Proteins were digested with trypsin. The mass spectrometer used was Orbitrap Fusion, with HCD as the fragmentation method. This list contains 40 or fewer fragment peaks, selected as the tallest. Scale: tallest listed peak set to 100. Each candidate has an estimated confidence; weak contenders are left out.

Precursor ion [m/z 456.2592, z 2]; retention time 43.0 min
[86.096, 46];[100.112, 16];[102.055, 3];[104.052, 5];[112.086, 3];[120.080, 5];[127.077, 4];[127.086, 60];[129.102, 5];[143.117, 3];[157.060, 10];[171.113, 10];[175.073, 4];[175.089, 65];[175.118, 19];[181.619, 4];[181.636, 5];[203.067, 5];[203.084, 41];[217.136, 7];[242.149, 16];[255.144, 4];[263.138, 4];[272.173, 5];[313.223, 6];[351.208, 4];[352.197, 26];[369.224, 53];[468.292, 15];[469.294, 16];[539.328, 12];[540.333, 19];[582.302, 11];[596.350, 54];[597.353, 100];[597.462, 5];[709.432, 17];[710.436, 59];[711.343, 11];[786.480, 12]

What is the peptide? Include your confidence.
AMLGAVPPR (confidence 99%)

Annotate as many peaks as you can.
a2 175.089, y6 596.350, y3 369.224, L/I immonium 86.096, b2 203.084, y3-NH3 352.197, y1 175.118, y7 709.432, int. LGA 242.149, y4 468.292, y5 539.328, int. LG 171.113, M immonium 104.052, y2 272.173, y2-NH3 255.144, R-NH3 immonium 112.086, int. LG-CO 143.117

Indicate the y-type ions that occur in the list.
y1, y2, y3, y4, y5, y6 and y7.

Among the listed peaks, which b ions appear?
b2.